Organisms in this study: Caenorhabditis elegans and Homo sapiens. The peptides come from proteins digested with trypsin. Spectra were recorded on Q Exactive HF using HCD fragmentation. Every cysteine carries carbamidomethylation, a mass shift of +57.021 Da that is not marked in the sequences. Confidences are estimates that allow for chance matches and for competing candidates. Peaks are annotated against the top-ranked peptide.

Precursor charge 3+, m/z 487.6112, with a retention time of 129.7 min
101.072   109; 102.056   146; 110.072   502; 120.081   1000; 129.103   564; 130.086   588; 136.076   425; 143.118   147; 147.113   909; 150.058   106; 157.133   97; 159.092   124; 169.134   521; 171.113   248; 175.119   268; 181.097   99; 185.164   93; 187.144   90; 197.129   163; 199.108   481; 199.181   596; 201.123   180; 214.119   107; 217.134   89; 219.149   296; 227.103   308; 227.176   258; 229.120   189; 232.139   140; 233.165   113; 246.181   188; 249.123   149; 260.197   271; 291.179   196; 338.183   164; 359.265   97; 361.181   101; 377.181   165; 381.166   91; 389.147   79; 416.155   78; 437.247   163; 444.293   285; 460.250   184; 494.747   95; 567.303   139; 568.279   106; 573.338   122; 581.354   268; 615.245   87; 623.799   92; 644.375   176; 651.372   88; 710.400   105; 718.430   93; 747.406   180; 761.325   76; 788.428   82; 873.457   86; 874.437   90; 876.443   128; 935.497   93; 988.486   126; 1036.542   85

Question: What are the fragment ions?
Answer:
mz,ion
147.113,y1
260.197,y2
187.144,y3++
651.372,y5
788.428,y6
935.497,y7
1036.542,y8
567.303,y9++
227.176,b2
129.103,y1-H2O
130.086,y1-NH3
199.181,a2
416.155,internal HYD
761.325,internal PTFHYD
110.072,immonium H
120.081,immonium F
136.076,immonium Y

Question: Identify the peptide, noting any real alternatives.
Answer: LLTPTFHYDILK (99%)

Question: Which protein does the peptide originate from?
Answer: Cytochrome P450 4V2 (cyp-42a1, Q9U1R5, Caenorhabditis elegans), residues 134 to 145 (other genes whose proteins hold it: 3).

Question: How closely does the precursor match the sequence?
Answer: Calc. m/z 487.6098, error +2.9 ppm.

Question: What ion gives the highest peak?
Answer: The annotation at m/z 120.081 is immonium F, which stands for the immonium ion of phenylalanine.

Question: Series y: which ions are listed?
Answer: y1, y2, y3, y5, y6, y7, y8 and y9.